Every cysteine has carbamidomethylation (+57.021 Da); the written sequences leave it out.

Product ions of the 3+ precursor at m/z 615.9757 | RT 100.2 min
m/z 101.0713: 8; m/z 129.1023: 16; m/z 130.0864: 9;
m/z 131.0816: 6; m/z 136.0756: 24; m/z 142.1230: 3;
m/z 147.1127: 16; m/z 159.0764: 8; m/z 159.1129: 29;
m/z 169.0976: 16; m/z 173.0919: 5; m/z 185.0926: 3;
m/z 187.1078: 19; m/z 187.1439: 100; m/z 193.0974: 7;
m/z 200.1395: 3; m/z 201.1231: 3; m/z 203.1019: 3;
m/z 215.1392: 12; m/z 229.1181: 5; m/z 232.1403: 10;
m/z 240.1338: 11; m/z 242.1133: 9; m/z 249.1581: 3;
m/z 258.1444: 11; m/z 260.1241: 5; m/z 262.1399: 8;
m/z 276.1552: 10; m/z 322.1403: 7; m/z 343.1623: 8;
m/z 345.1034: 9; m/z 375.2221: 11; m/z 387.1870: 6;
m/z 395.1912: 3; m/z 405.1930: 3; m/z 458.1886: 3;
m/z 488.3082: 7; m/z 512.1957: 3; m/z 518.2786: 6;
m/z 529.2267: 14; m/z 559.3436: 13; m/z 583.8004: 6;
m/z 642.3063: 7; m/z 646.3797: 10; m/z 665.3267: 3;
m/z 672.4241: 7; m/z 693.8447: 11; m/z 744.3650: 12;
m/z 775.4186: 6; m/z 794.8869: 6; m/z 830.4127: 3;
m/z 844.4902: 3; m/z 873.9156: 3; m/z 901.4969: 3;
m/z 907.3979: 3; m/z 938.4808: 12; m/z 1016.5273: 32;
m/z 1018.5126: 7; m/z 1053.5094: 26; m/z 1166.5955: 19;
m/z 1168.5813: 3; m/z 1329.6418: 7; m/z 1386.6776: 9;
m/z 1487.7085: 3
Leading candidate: VSATTGYIDYEKLEEK, 0.99
Modifications: none
Precursor error: +0.5 ppm
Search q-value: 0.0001
Observed mass: 1844.905 Da
Fragment assignments: y1-H2O at 129.1023, y1-NH3 at 130.0864, internal SA-CO at 131.0816, immonium Y at 136.0756, y1 at 147.1127, internal SA at 159.0764, a2 at 159.1129, b2-H2O at 169.0976, internal AT at 173.0919, b2 at 187.1078, internal ID-CO at 201.1231, y3²⁺ at 203.1019, internal ID at 229.1181, b3-H2O at 240.1338, internal SAT-H2O at 242.1133, b3 at 258.1444, internal SAT at 260.1241, y2 at 276.1552, internal TGY at 322.1403, y3-H2O at 387.1870, y3 at 405.1930, y4 at 518.2786, y9²⁺ at 583.8004, y5 at 646.3797, y10²⁺ at 665.3267, y11²⁺ at 693.8447, y12²⁺ at 744.3650, y6 at 775.4186, y13²⁺ at 794.8869, y14²⁺ at 830.4127, y15²⁺ at 873.9156, y7 at 938.4808, y8 at 1053.5094, y9 at 1166.5955, y10 at 1329.6418, y11 at 1386.6776, y12 at 1487.7085
Looks chimeric with: TIDNDIAIIDK/2 at m/z 615.83, with b2 at 215.1392, y2 at 262.1399, y3 at 375.2221, y4 at 488.3082, y5 at 559.3436, y6 at 672.4241, y8 at 901.4969, y9 at 1016.5273

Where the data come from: enzyme=trypsin. Analysis was carried out on Q Exactive.